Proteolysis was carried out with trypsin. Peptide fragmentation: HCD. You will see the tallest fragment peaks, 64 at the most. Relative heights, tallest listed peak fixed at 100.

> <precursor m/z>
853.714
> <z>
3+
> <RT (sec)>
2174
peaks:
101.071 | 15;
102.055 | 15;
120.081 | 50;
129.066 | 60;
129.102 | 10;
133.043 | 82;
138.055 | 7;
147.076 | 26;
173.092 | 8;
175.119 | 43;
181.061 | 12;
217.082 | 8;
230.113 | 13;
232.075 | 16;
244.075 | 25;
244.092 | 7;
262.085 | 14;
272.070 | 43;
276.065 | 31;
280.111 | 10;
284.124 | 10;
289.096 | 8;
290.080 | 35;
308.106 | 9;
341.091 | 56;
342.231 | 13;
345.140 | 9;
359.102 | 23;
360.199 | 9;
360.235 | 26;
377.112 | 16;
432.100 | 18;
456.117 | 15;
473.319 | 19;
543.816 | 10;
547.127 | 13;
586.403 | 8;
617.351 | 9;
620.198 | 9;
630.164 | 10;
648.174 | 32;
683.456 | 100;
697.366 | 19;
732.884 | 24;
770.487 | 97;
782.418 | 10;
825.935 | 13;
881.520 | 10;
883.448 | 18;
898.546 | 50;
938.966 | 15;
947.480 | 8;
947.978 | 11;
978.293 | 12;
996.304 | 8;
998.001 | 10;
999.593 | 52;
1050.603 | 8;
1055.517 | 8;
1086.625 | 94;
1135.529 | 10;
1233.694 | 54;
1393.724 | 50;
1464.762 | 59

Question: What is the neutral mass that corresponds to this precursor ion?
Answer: 2558.120 Da. Working: subtract the proton mass 1.00728 from the m/z, then multiply by 3.

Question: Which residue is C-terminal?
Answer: R = arginine.

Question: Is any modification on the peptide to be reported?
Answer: Yes, this peptide has carbamidomethylation on C2, carbamidomethylation on C3, carbamidomethylation on C11 and carbamidomethylation on K20.

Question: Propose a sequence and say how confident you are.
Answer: EC[Carbamidomethyl]C[Carbamidomethyl]DTQDSVAC[Carbamidomethyl]FSTQSPLLK[Carbamidomethyl]R, probability 0.90

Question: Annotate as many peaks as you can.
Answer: Imm-Q (101.07) | a1 (102.06) | Imm-F (120.08) | Imm-C(cam) (133.04) | y1 (175.12) | int DT (217.08) | int TQ (230.11) | int AC[Carbamidomethyl] (232.08) | int QD (244.09) | a2 (262.09) | b2-H2O (272.07) | int C[Carbamidomethyl]D (276.07) | int C[Carbamidomethyl]F-CO (280.11) | b2 (290.08) | int C[Carbamidomethyl]F (308.11) | y5 2+ (342.23) | int DTQ (345.14) | int C[Carbamidomethyl]DT-H2O (359.10) | y2 (360.24) | int C[Carbamidomethyl]DT (377.11) | b3-H2O (432.10) | y3 (473.32) | y9 2+ (543.82) | b4-H2O (547.13) | y4 (586.40) | y10 2+ (617.35) | b5-H2O (648.17) | y5 (683.46) | y11 2+ (697.37) | y12 2+ (732.88) | y6 (770.49) | y13 2+ (782.42) | y14 2+ (825.94) | y7-NH3 (881.52) | y15 2+ (883.45) | y7 (898.55) | y16-NH3 2+ (938.97) | y16 2+ (947.48) | y16 2+ isotope (947.98) | b8-H2O (978.29) | b8 (996.30) | y17 2+ (998.00) | y8 (999.59) | y18 2+ (1055.52) | y9 (1086.63) | y19 2+ (1135.53) | y10 (1233.69) | y11 (1393.72) | y12 (1464.76)

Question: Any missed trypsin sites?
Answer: None were missed.

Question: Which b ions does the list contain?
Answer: b2 and b8.

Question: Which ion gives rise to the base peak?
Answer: The signal at m/z 683.456 is annotated y5: the last 5 residues (PLLKR), charge 1+.